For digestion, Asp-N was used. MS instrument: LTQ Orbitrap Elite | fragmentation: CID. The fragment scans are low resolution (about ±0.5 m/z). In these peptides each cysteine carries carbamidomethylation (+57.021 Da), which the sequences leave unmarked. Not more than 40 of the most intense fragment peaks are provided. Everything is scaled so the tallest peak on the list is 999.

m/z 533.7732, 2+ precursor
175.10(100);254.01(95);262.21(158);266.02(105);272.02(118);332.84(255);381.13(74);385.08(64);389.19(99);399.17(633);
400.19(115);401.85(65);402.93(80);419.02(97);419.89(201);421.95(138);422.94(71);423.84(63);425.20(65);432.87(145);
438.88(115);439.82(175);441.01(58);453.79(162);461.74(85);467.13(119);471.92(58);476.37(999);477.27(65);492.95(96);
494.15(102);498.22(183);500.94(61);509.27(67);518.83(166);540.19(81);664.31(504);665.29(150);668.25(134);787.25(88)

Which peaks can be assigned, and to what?
175.10 (y1 +R) | 262.21 (y2 +S) | 399.17 (y3 +H) | 664.31 (y5 +HK) | 332.84 (y5++) | 389.19 (y6++ +I) | 432.87 (y7++ +S) | 476.37 (y8++ +S) | 540.19 (b5) | 668.25 (b6 +K) | 381.13 (y3-H2O) | 509.27 (y4-H2O) | 272.02 (b3-H2O) | 385.08 (b4-H2O) | 787.25 (b7-H2O) | 400.19 (y3 isotope) | 665.29 (y5 isotope)

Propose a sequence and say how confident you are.
  DSSIHKHSR | firm

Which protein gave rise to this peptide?
Oxysterol-binding protein homolog C23B6.01c (SPCC23B6.01c, Q9UUA1), residues 407 to 415.

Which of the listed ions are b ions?
b5 and b6.